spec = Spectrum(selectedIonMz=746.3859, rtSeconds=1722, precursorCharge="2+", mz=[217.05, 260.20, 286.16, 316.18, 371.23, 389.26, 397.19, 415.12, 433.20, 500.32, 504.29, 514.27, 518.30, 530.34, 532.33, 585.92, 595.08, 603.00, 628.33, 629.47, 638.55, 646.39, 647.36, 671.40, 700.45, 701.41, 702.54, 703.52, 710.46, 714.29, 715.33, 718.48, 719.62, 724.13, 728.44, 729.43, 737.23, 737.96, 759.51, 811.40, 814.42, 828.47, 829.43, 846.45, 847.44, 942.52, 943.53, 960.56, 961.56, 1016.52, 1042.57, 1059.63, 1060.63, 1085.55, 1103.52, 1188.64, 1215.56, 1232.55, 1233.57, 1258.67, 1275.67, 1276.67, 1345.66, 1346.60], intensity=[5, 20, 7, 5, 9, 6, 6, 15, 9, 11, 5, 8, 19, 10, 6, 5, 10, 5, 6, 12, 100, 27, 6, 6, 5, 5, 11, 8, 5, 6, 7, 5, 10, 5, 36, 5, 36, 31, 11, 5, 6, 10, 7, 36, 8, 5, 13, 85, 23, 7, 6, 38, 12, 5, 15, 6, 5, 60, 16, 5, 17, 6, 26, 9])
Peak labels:
mz,ion
260.20,y2
389.26,y3
518.30,y4
646.39,y5
759.51,y6
846.45,y7
960.56,y8
1059.63,y9
530.34,y9++
1188.64,y10
595.08,y10++
1275.67,y11
638.55,y11++
217.05,b2
433.20,b4
532.33,b5
1103.52,b10
1232.55,b11
1345.66,b12
500.32,y4-H2O
942.52,y8-H2O
943.53,y8-NH3
1042.57,y9-NH3
1258.67,y11-NH3
286.16,b3-H2O
415.12,b4-H2O
514.27,b5-H2O
715.33,b7-H2O
1085.55,b10-H2O
1215.56,b11-NH3
504.29,a5
371.23,y3-H2O or y6-H2O++
629.47,y11-H2O++ or y5-NH3
828.47,y7-H2O or b8-H2O
737.23,parent-H2O++
647.36,y5 M+1
847.44,y7 M+1
961.56,y8 M+1
1060.63,y9 M+1
1233.57,b11 M+1
1276.67,y11 M+1
1346.60,b12 M+1
Proposed peptide: SESEVNSLKEEIK (confidence 0.99)
Error: +7.3 ppm; Matched intensity: 80%; Measured neutral mass: 1490.757 Da

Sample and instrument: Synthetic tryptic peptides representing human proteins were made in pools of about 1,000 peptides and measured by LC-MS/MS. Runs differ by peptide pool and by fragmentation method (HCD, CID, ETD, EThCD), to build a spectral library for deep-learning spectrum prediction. For these measurements the instrument was Orbitrap Fusion ETD and fragmentation was done by CID. MS2 resolution: low (0.5 m/z tolerance). Origin: chemical peptide synthesis.